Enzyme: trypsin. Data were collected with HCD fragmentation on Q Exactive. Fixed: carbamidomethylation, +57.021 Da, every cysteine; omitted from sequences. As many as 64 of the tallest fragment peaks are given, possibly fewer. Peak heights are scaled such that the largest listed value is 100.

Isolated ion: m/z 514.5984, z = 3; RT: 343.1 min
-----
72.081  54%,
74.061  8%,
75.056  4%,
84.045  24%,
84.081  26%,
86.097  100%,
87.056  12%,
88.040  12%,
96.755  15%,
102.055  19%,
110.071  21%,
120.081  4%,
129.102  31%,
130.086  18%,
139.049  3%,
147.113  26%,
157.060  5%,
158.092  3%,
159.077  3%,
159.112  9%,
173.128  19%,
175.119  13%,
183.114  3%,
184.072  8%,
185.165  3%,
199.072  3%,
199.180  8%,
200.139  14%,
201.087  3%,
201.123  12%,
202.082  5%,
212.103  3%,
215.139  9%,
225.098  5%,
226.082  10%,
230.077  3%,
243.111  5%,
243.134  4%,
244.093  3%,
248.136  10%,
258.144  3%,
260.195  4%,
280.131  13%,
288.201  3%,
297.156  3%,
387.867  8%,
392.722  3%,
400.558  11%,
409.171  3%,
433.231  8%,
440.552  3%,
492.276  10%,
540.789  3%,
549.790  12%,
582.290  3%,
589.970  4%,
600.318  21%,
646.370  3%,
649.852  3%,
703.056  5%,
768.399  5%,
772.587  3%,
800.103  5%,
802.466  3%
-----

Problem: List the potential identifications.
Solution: ENVTDLSHKELEK (0.99)

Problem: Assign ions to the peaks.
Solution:
mz,ion
72.08,imm. V
74.06,y1²⁺
84.05,imm. E-H2O
84.08,imm. K-NH3
86.10,imm. L/I
87.06,imm. N
88.04,imm. D
102.06,a1
110.07,imm. H
129.10,y1-H2O
130.09,y1-NH3
147.11,y1
173.13,internal VT-CO
183.11,internal VT-H2O
201.12,internal VT
215.14,internal EL-CO
225.10,internal SH
226.08,b2-H2O
243.13,internal EL
244.09,b2
258.14,y2-H2O
492.28,y8²⁺
540.79,y9-H2O²⁺
549.79,y9²⁺
600.32,y10²⁺
646.37,y5
649.85,y11²⁺

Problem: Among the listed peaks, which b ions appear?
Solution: b2.

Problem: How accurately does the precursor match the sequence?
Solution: Using the theoretical m/z of 514.5984, one obtains an error of 0.0 ppm.

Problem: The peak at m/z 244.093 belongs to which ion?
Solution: Ion b2 is the peak at m/z 244.093: the first 2 residues (EN), charge 1+.

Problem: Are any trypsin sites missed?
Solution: 1 missed: after K9.